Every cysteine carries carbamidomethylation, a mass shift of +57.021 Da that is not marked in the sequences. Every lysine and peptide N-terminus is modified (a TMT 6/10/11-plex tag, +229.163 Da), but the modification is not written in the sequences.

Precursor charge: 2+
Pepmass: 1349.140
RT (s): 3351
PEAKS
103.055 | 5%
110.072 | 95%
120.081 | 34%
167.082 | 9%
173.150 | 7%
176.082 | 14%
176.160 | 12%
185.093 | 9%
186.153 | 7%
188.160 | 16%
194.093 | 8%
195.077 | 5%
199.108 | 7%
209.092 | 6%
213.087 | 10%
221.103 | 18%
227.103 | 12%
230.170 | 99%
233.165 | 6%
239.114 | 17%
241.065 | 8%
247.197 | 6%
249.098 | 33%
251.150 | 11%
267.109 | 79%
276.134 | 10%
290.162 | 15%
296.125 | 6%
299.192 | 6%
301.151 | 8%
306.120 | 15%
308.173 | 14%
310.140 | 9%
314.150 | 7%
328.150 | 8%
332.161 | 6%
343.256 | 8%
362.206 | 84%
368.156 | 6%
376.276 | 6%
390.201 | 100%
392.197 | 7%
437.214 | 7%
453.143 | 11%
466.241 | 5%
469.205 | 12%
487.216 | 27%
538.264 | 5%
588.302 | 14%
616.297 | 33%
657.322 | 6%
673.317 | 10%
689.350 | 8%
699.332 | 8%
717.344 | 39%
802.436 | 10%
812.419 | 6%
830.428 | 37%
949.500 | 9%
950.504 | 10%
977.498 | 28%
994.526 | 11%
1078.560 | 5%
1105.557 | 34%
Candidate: CPETLFQPSFIGM[Oxidation]ESAGIHETT
Chance of being right: 0.85
Close rivals: CPETLFQP[Oxidation]SFIGMESAGIHETT, probability 0.05
Positional isomers that this scan does not fully resolve.
Share of listed intensity explained: 80%
Measured neutral mass: 2696.265 Da
Fragment ions for the leading candidate: [(110.07, "imm H"), (120.08, "imm F"), (167.08, "internal-PS-H2O"), (185.09, "internal-PS"), (199.11, "internal-PE-CO"), (209.09, "internal-PE-H2O"), (227.10, "internal-PE"), (230.17, "whole tag"), (239.11, "internal-HE-CO"), (249.10, "internal-HE-H2O"), (251.15, "internal-IH"), (267.11, "internal-HE"), (276.13, "internal-FQ"), (308.17, "internal-GIH"), (310.14, "internal-PET-H2O"), (314.15, "internal-PSF-H2O"), (328.15, "internal-PET"), (332.16, "internal-PSF"), (362.21, "a(1)"), (368.16, "internal-HET"), (390.20, "b(1)"), (437.21, "internal-GIHE"), (469.21, "y(4)-H2O"), (487.22, "y(4)"), (588.30, "a(3)"), (616.30, "b(3)"), (657.32, "y(6)"), (689.35, "a(4)"), (699.33, "b(4)-H2O"), (717.34, "b(4)"), (802.44, "a(5)"), (812.42, "b(5)-H2O"), (830.43, "b(5)"), (949.50, "a(6)"), (950.50, "a(6) iso1"), (977.50, "b(6)"), (1105.56, "b(7)")]

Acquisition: Taxonomy: Mus musculus. Proteome profiling of tibialis anterior muscle from wild-type C57BL/6 mice and two dystrophin-deficient Duchenne muscular dystrophy models (mdx and mdx52) at three ages, with three mice per group. Each age was analysed as one TMT10 set containing all three genotypes, then fractionated by peptide isoelectric focusing. Experimental condition: strain: C57BL/6 background; material: tibialis anterior muscle; health: mixed: healthy and Duchenne muscular dystrophy models; time: 16 weeks of age; multiplexed genotypes: wild type, mdx, mdx52 (3 mice each); fraction: IEF fraction 31. Proteins were digested with trypsin. Fragment spectra were generated by HCD and measured on Q Exactive.